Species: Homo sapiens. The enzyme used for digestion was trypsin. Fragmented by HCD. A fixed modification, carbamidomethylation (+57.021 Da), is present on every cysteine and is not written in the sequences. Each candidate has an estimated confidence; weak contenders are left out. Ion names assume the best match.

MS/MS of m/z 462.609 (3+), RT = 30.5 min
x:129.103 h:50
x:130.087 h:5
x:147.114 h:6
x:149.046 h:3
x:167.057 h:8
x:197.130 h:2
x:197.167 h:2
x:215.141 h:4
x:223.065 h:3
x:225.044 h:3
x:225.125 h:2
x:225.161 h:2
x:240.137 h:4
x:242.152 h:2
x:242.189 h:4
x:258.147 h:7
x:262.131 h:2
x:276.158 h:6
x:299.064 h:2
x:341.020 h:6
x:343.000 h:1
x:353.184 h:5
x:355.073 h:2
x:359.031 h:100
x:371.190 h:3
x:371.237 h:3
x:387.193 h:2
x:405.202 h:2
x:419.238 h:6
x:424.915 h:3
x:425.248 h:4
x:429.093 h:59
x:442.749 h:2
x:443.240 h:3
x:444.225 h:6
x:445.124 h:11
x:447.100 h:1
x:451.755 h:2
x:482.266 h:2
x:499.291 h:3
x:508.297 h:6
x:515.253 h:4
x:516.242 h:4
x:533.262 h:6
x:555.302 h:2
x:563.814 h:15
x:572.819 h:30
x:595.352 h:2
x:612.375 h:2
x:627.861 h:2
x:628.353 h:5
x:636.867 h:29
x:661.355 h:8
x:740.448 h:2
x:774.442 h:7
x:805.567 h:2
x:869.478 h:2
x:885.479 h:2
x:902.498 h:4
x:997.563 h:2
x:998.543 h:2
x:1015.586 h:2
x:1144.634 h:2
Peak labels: y1+ = 147.114, y2+ = 276.158, y3+ = 405.202, y4+ = 533.262, y5+ = 661.355, y6+ = 774.442, y7+ = 902.498, y7++ = 451.755, y8+ = 1015.586, y8++ = 508.297, y9+ = 1144.634, y9++ = 572.819, y10++ = 636.867, y10+++ = 424.915, b2+ = 242.189, b5+ = 612.375, y1-H2O+ = 129.103, y1-NH3+ = 130.087, y2-H2O+ = 258.147, y3-H2O+ = 387.193, y4-H2O+ = 515.253, y7-NH3+ = 885.479, y7-H2O++ = 442.749, y7-NH3++ = 443.240, y8-H2O++ = 499.291, y9-H2O++ = 563.814, y10-H2O++ = 627.861, y10-NH3++ = 628.353, b2-NH3+ = 225.161, b5-NH3+ = 595.352, y10+++ M+1 = 425.248
Top candidate: LKELQLKQEEK (almost certain)
Modified residues: none
Chemical formula: C61H108N16O20
Theoretical neutral mass: 1384.7926 Da
Bond coverage: 10 of 10
Taxon: Homo sapiens
Measured neutral mass: 1384.805 Da